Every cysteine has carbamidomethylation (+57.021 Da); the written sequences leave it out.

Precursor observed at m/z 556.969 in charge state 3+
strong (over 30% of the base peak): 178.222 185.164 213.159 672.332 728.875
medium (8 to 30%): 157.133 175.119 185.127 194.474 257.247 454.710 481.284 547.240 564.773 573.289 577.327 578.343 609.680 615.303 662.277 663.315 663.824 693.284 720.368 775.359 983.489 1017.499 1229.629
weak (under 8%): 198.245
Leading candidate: VLLPTQK(+114.04)IDNEER
Est. probability: 99%
Next best: none
PTMs: a diglycine remnant of ubiquitin on K7
Chemical formula: C71H121N21O25
Monoisotopic mass: 1667.8842 Da
Intensity explained: 64%
Bond coverage: 8 of 12
Order taken from the database: V1-L2, P4-T5, N10-E12
Ions assigned:
y10 2+ 672.332
b2 213.159
a2 185.164
y11 2+ 728.875
y6 775.359
y5 662.277
y7 1017.499
y10-NH3 2+ 663.824
y4 547.240
y8 2+ 573.289
y11-NH3 2+ 720.368
y8-NH3 2+ 564.773
y1 175.119

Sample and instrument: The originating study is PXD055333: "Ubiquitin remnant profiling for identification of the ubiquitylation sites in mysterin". The sample originates from Homo sapiens. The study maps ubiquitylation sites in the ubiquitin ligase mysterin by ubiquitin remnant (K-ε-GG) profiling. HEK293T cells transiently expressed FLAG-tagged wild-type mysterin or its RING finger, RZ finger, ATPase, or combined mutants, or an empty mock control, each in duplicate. Experimental condition: strain: HEK293T; material: cells; genotype: mysterin RING finger mutant (H4014N) overexpression; extract: K-ε-GG ubiquitin remnant peptide enrichment. Digestion: trypsin. Instrument: Orbitrap Fusion Lumos (fragmentation by HCD).